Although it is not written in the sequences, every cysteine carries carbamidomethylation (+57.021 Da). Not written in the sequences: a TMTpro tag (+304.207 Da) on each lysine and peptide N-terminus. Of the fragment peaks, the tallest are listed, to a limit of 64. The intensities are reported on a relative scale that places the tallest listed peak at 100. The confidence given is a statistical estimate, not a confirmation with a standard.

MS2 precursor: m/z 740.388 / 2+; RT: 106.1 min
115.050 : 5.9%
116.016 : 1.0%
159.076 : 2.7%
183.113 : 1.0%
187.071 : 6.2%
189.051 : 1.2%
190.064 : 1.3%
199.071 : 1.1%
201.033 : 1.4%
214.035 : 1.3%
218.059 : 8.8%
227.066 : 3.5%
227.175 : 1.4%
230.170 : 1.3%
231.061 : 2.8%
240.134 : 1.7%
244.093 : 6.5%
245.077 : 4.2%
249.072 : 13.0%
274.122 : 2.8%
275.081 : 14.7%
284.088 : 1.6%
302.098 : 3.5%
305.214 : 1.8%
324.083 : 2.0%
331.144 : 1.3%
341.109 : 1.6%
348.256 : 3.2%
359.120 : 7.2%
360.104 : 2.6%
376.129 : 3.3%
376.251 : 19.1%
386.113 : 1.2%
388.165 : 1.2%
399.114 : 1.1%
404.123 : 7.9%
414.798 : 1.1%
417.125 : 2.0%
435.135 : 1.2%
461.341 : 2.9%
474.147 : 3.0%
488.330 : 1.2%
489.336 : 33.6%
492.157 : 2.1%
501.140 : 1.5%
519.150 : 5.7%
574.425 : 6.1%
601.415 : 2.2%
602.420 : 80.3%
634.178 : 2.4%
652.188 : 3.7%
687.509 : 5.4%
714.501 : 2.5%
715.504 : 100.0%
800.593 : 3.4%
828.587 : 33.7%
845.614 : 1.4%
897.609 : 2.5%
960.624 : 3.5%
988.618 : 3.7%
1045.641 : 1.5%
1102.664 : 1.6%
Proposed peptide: ALLLLCGGEDD (confidence 0.99)
Share of listed intensity explained: 92%; Cleavages seen: 9 of 10; Residues whose order the peaks leave open: none
Annotation: 249.07 is y2, 435.14 is y4, 492.16 is y5, 652.19 is y6, 376.25 is b1, 489.34 is b2, 602.42 is b3, 715.50 is b4, 828.59 is b5, 988.62 is b6, 1045.64 is b7, 1102.66 is b8, 231.06 is y2-H2O, 360.10 is y3-H2O, 417.13 is y4-H2O, 474.15 is y5-H2O, 634.18 is y6-H2O, 348.26 is a1, 461.34 is a2, 574.43 is a3, 687.51 is a4, 800.59 is a5, 960.62 is a6, 115.05 is GG internal, 159.08 is GE-CO internal, 187.07 is GE internal, 190.06 is CG-CO internal, 218.06 is CG internal, 227.07 is ED-H2O internal, 227.18 is LL internal, 244.09 is GGE internal, 245.08 is ED internal, 274.12 is LC internal, 275.08 is CGG internal, 284.09 is GED-H2O internal, 302.10 is GED internal, 331.14 is LCG internal, 359.12 is GGED internal, 388.17 is LCGG internal, 404.12 is CGGE internal, 305.21 is tag ion

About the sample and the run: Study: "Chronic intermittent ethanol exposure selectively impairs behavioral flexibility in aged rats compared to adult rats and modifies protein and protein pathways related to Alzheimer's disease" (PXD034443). Species of origin: Rattus norvegicus. The sample: material: hippocampus; time: young adult (8 weeks old at start); tmt mix: ethanol gavage and water gavage rats; fraction: 5. Proteolytic enzyme: trypsin. The mass spectrometer was Q Exactive HF.